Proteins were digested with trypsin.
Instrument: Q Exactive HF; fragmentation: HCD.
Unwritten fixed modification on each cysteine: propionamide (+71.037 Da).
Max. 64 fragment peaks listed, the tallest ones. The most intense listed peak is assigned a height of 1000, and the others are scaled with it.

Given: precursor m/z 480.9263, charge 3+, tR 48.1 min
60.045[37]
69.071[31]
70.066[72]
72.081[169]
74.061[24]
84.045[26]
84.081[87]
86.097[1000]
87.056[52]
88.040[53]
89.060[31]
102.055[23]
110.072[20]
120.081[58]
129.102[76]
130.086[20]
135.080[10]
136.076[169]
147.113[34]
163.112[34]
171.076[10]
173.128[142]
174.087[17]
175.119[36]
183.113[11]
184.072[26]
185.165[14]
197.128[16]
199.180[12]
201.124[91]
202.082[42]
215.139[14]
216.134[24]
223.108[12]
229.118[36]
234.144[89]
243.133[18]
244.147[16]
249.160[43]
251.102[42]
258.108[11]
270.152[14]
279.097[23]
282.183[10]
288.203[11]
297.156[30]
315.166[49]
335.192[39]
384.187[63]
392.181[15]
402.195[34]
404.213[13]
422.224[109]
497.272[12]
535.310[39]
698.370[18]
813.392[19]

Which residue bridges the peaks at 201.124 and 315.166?
Delta = 114.042; match: asparagine (N) (residue mass 114.043).

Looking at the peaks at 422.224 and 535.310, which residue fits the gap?
gap=113.086; residue=leucine or isoleucine (L/I); residue mass=113.084

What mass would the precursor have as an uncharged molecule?
Mass (neutral) 1439.757 Da, computed as (m/z − 1.00728) × 3.

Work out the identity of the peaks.
60.045 -> a1 | 74.061 -> y1 2+ | 84.081 -> K-NH3 immonium | 86.097 -> L/I immonium | 87.056 -> N immonium | 88.040 -> D immonium | 129.102 -> y1-H2O | 130.086 -> y1-NH3 | 136.076 -> Y immonium | 147.113 -> y1 | 173.128 -> a2 | 174.087 -> internal NS-CO | 183.113 -> b2-H2O | 184.072 -> internal NS-H2O | 201.124 -> b2 | 202.082 -> internal NS | 216.134 -> y2-H2O | 229.118 -> internal LD | 234.144 -> y2 | 251.102 -> internal DY-CO | 279.097 -> internal DY | 297.156 -> b3-H2O | 315.166 -> b3 | 335.192 -> y3 | 384.187 -> b4-H2O | 392.181 -> internal LDY | 402.195 -> b4 | 404.213 -> y4-H2O | 422.224 -> y4 | 497.272 -> b5-H2O | 535.310 -> y5 | 698.370 -> y6 | 813.392 -> y7

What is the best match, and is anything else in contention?
SINSILDYISTSK (confidence 99%)

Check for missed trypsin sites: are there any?
Zero.

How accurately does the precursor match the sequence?
The deviation from the calculated m/z of 480.9242 is +4.4 ppm.

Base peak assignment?
The annotation at m/z 86.097 is L/I immonium, which stands for the immonium ion of leucine or isoleucine.

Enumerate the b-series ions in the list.
b2, b3 and b4.